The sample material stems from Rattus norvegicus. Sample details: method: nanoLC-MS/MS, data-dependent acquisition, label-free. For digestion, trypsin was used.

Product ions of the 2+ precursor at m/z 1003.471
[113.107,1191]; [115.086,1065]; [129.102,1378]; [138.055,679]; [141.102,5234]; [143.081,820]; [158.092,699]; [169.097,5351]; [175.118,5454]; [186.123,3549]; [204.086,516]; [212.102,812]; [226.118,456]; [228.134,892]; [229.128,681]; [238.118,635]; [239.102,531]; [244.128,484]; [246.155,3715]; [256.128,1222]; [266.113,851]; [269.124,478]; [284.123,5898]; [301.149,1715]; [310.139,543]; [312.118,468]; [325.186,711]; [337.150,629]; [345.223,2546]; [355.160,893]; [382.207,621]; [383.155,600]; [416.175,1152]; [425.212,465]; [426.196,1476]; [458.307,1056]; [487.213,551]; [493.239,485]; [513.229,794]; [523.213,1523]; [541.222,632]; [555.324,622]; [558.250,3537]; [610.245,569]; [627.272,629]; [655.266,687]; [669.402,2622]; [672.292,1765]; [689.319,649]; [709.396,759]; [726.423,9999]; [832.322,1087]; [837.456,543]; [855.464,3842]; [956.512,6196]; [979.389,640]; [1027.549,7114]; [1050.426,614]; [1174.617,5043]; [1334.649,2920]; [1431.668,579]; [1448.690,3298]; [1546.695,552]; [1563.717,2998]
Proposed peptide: (+57.02)-AADKDNC(+57.02)FATEGPNLVAR
Match probability: 0.70
Other candidates: another sequence or form [0.30]
Precursor neutral mass: 2004.927 Da
Assigned peaks: y1-NH3 = 158.092, y1 = 175.118, int. PN = 212.102, int. NL = 228.134, y2-NH3 = 229.128, int. DK = 244.128, y2 = 246.155, int. EGP-H2O = 266.113, int. GPN = 269.124, int. EGP = 284.123, int. PNL = 325.186, y3 = 345.223, int. GPNL = 382.207, b4-H2O = 425.212, b4-NH3 = 426.196, y4 = 458.307, b5-NH3 = 541.222, y5-NH3 = 555.324, b5 = 558.250, b6-NH3 = 655.266, y6 = 669.402, b6 = 672.292, y7-NH3 = 709.396, y7 = 726.423, b7 = 832.322, y8-H2O = 837.456, y8 = 855.464, y9 = 956.512, b8 = 979.389, y10 = 1027.549, b9 = 1050.426, y11 = 1174.617, y12 = 1334.649, y13-NH3 = 1431.668, y13 = 1448.690, y14-NH3 = 1546.695, y14 = 1563.717